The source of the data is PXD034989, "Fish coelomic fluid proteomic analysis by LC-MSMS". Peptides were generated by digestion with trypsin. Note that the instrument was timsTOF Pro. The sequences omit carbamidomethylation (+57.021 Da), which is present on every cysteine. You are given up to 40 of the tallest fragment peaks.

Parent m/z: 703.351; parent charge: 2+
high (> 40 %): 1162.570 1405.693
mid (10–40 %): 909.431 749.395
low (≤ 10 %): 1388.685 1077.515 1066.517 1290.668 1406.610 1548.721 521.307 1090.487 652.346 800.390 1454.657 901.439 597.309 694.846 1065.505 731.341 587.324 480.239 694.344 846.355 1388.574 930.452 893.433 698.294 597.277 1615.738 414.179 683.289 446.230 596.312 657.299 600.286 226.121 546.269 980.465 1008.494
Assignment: DKPGVCPMGFLGK
Posterior probability: 0.99
PTMs: only the fixed ones
Elemental formula: C62H100N16O17S2
Explained intensity: 73%
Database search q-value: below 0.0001
Peak annotations: {"521.307": "y(5)", "652.346": "y(6)", "749.395": "y(7)", "909.431": "y(8)", "1008.494": "y(9)", "1065.505": "y(10)", "1162.570": "y(11)", "1290.668": "y(12)", "657.299": "b(6)", "226.121": "b(2)-H2O", "480.239": "b(5)-NH3", "694.344": "precursor-H2O^2", "694.846": "precursor-NH3^2", "1405.693": "precursor", "414.179": "int PGVC", "546.269": "int PMGFL"}